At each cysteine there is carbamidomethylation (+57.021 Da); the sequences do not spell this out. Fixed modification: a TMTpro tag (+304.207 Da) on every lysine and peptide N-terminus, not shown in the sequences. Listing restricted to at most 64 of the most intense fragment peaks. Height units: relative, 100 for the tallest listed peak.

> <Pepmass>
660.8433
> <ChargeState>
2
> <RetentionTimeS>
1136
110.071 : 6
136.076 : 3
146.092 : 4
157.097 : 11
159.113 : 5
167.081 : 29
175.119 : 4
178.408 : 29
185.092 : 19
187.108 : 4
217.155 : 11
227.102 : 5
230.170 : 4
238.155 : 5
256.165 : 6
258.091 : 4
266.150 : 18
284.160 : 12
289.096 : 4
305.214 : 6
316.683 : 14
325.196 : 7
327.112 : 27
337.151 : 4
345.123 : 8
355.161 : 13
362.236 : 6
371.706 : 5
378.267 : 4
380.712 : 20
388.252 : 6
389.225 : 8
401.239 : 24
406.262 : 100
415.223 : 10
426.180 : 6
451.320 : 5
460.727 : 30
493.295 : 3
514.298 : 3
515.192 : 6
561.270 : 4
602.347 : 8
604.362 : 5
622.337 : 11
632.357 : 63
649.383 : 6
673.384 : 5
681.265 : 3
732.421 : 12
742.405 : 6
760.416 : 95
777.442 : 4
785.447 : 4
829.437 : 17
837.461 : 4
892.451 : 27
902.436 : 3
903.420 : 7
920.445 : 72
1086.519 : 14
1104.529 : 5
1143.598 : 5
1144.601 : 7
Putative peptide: TPEQCPSVV
How sure: confident
Mods: only the fixed ones | Molecular formula: C50[13C]7H94N12[15N]2O19S | Mass error: +0.3 ppm | Share of listed intensity explained: 71% | Protein match: 26S proteasome non-ATPase regulatory subunit 1 (PSMD1, Q99460) | Position in protein: 629-637 | Taxon: Homo sapiens | Specificity: one end was not made by the enzyme | Stretches of unproven order: P2-E3, P6-S7
What each peak is: 157.10 [internal PS-CO] | 159.11 [internal SV-CO] | 167.08 [internal PS-H2O] | 185.09 [internal PS] | 187.11 [internal SV] | 217.16 [y2] | 227.10 [internal PE] | 258.09 [internal CP] | 266.15 [internal PSV-H2O] | 284.16 [internal PSV] | 289.10 [internal QC] | 305.21 [tag ion] | 327.11 [internal CPS-H2O] | 337.15 [internal PEQ-H2O] | 345.12 [internal CPS] | 355.16 [internal PEQ] | 378.27 [a1] | 401.24 [y4] | 406.26 [b1] | 515.19 [internal PEQC] | 561.27 [y5] | 604.36 [a3] | 632.36 [b3] | 732.42 [a4] | 742.41 [b4-H2O] | 760.42 [b4] | 892.45 [a5] | 902.44 [b5-H2O] | 903.42 [b5-NH3] | 920.45 [b5] | 1086.52 [b7-H2O] | 1104.53 [b7]

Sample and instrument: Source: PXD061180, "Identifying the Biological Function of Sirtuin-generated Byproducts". The analysed material came from Homo sapiens. Sample details: strain: HCT116; material: cell lysate; extract: soluble fraction after 48-58 °C heat gradient; multiplexed treatments: water control, O-acetyl-ADP-ribose, ADP-ribose, nicotinamide, NAD, AMP (1 mM each). Protein digestion was performed with trypsin. Which instrument and fragmentation? Orbitrap Fusion Lumos and HCD.